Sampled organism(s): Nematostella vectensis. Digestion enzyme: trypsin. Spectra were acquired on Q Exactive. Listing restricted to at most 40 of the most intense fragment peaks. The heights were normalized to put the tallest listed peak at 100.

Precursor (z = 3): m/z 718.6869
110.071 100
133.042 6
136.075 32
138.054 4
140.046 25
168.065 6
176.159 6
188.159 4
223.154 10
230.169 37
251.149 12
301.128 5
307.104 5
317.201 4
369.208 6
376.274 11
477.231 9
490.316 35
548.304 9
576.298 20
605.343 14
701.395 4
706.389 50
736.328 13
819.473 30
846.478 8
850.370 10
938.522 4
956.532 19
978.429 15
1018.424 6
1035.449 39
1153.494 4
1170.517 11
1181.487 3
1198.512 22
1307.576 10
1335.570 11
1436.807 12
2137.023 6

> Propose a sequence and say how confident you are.
[TMT6plex]-SC[Carbamidomethyl]VC[Carbamidomethyl]NQGYHLTDNK[TMT6plex]
Reliability: confident

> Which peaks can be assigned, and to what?
- 110.071: immonium H
- 133.042: immonium C(cam)
- 136.075: immonium Y
- 223.154: int(HL-CO)
- 230.169: whole tag
- 251.149: int(HL)
- 301.128: int(YH)
- 317.201: b1
- 376.274: y1
- 477.231: b2
- 490.316: y2
- 548.304: a3
- 576.298: b3
- 605.343: y3
- 706.389: y4
- 736.328: b4
- 819.473: y5
- 850.370: b5
- 938.522: y6-H2O
- 956.532: y6
- 978.429: b6
- 1018.424: b7-NH3
- 1035.449: b7
- 1170.517: a8
- 1181.487: b8-NH3
- 1198.512: b8
- 1307.576: a9
- 1335.570: b9

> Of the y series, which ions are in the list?
y1, y2, y3, y4, y5 and y6.

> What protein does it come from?
Uncharacterized protein (NEMVEDRAFT_v1g212, A7SBZ1), residues 104 to 117; the same sequence is also encoded elsewhere (other genes: 1).

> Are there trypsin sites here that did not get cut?
Zero missed sites.